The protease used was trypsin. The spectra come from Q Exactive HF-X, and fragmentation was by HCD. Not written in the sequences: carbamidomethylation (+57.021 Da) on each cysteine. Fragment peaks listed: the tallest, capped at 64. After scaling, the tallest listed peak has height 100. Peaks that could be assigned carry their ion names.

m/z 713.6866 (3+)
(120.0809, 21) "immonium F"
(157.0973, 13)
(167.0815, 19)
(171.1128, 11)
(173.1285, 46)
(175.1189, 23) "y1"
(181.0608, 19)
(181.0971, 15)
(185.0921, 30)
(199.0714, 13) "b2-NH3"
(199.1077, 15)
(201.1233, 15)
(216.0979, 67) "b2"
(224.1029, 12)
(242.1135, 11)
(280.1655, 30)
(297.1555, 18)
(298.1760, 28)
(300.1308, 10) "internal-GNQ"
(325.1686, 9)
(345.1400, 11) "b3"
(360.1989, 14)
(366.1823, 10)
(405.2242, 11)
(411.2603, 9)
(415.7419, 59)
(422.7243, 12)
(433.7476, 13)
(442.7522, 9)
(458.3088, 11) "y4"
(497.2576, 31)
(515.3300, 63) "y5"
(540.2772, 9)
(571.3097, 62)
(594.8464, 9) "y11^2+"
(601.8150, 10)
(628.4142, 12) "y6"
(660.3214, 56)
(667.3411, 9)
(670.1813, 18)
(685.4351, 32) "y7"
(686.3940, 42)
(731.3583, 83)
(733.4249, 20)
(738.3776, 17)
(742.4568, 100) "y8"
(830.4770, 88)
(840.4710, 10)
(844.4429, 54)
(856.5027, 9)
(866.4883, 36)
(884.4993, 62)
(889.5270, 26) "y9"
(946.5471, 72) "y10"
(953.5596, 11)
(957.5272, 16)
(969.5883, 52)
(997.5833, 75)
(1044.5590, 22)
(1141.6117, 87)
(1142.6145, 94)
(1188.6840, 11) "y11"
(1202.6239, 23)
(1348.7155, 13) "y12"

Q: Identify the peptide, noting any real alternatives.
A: SQEGNQFCK[GG]GFGGIGGLLR (near certain)
Probable second peptide in the scan: SIPTPAQTAAPSGMPPFTQLK, 3+, precursor 714.04. Ions: b2 201.12, b3 298.18, y6 733.42, y7 830.48, y11 1202.62